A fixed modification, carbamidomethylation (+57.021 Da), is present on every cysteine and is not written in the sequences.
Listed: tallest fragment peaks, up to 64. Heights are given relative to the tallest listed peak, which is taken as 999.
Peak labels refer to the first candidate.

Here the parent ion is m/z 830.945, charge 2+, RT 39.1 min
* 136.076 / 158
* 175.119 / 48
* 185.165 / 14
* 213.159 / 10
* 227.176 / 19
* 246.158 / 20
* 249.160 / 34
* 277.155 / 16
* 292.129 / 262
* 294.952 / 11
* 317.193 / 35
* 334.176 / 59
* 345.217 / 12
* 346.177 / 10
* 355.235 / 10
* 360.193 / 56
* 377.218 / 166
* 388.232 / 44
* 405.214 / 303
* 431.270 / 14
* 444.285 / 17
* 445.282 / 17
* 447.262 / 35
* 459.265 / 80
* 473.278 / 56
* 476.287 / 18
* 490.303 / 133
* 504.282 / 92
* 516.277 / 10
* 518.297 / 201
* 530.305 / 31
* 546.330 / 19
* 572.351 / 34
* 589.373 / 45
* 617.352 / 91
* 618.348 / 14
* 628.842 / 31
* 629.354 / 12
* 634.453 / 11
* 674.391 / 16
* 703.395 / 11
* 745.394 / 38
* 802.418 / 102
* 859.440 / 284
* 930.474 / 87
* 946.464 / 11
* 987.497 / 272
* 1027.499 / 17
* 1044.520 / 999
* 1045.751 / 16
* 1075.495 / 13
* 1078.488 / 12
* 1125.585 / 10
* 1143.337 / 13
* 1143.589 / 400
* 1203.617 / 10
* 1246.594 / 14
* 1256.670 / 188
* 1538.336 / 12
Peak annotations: {"y1+": 175.119, "y2+": 246.158, "y3+": 317.193, "y4+": 388.232, "y5+": 459.265, "y6+": 530.305, "y8+": 745.394, "y9+": 802.418, "y10+": 859.440, "y11+": 930.474, "y12+": 987.497, "y13+": 1044.520, "y14+": 1143.589, "y15+": 1256.670, "y15++": 628.842, "b3+": 292.129, "b4+": 405.214, "b5+": 518.297, "b7+": 674.391, "y13-NH3+": 1027.499, "y14-H2O+": 1125.585, "a4+": 377.218, "a5+": 490.303, "int LV-CO": 185.165, "int LV": 213.159, "int IL": 227.176, "int YI-CO": 249.160, "int YI": 277.155, "int GYI": 334.176, "int GYIL": 447.262, "imm. Y": 136.076}
What it could be: {"AGYILVGGAGGQSAAAAAR": "firm"}
Chemical formula: C71H117N23O23
Calculated monoisotopic mass: 1659.8693 Da
Bonds covered: 15 of 18
Taxon: Homo sapiens
Neutral mass: 1659.875 Da
Residues the ladder does not order: A1-Y3, Q12-S13

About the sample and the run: The sample was sourced from Homo sapiens. Fragmentation method: HCD.